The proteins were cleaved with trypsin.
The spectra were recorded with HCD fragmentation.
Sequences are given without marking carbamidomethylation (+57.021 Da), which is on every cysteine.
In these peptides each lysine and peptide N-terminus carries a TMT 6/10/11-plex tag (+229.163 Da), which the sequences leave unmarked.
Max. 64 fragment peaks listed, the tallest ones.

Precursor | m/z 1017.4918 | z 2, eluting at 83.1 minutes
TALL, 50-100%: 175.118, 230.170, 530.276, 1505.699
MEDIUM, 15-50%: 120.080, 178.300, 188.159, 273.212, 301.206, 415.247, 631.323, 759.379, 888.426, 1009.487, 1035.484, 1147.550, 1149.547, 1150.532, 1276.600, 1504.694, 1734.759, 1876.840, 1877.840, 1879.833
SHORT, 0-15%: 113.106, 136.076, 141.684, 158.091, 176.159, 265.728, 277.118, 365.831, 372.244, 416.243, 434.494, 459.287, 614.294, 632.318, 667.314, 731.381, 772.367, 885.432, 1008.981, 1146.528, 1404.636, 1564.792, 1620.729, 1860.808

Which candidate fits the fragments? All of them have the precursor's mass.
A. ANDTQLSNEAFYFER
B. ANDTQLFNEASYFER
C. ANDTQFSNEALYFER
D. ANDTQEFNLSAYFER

Option D. The b and y ions that match come to 8 for A, 9 for B, 8 for C and 13 for D.

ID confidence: 99%
Assignments: 120.080: F immonium, 136.076: Y immonium, 158.091: y1-NH3, 175.118: y1, 230.170: cleaved tag, 273.212: a1, 277.118: internal-EF, 301.206: b1, 415.247: b2, 530.276: b3, 614.294: y4, 631.323: b4, 667.314: y5-H2O, 731.381: a5, 759.379: b5, 772.367: y6, 885.432: y7, 888.426: b6, 1008.981: precursor-NH3 2+, 1035.484: b7, 1149.547: b8, 1504.694: y12